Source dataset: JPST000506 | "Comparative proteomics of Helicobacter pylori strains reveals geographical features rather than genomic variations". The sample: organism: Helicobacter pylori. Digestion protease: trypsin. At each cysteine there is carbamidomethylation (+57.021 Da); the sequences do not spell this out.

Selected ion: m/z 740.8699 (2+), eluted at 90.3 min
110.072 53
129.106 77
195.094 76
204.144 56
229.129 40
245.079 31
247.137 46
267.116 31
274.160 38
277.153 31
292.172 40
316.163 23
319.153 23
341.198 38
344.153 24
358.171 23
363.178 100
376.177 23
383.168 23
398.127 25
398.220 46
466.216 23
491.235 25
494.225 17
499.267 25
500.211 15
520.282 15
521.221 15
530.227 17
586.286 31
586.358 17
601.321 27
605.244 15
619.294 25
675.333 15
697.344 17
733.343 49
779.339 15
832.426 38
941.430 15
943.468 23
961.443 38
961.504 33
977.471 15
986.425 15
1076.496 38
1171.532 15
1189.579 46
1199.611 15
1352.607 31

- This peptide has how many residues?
  Length: 13 residues.

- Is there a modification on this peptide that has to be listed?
  No, none.

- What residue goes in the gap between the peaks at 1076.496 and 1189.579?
  Here the gap is 113.083, a match for leucine or isoleucine (L/I) with its residue mass of 113.084.

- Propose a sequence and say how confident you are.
  KYIDEVFSTGHGK
Conf.: 90%
Next best: KYIDEVFTSGHGK (10%)
More than one sequence is compatible with the scan.

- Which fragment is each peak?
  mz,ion
110.072,Imm-H
274.160,b2-H2O
341.198,y3
383.168,int(STGH)
398.220,y4
499.267,y5
520.282,b4
586.286,y6
832.426,y8
943.468,y9-H2O
1076.496,y10
1189.579,y11